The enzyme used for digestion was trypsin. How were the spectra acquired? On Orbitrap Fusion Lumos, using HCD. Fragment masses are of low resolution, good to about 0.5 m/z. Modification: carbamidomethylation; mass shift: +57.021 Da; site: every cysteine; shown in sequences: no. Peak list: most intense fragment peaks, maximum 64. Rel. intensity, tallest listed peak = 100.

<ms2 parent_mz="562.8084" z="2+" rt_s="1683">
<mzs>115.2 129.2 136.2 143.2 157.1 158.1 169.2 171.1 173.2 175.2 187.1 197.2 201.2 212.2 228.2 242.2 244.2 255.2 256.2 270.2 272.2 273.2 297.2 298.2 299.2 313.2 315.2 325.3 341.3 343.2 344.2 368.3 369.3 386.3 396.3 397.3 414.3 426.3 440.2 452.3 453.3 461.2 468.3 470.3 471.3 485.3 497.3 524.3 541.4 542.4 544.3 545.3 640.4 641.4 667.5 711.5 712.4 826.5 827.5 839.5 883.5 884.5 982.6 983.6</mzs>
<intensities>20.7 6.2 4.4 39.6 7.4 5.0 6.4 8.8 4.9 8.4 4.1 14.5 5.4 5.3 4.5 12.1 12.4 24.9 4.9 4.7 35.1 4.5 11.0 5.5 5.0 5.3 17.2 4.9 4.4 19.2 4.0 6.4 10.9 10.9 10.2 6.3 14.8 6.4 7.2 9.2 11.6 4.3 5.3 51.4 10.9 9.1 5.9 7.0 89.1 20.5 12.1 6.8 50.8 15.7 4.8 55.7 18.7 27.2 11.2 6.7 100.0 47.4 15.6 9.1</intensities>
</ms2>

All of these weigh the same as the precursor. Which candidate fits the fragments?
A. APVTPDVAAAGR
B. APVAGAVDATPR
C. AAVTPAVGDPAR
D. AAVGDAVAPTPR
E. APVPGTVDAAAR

D

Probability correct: 0.99
Identified fragments: y9 (883.5); y5 (541.4); y7 (711.5); y4 (470.3); y6 (640.4); y9+i (884.5); b2 (143.2); y2 (272.2); y8 (826.5); y2-NH3 (255.2); a2 (115.2); y5+i (542.4); y7+i (712.4); y6+i (641.4); y10 (982.6); b5 (414.3); b3 (242.2); y4-NH3 (453.3); y8+i (827.5); a5 (386.3); y4+i (471.3); b5-H2O (396.3); y4-H2O (452.3); b6 (485.3); y10+i (983.6); y1 (175.2); y1-H2O (157.1); y5-NH3 (524.3); b6-NH3 (468.3); b4 (299.2)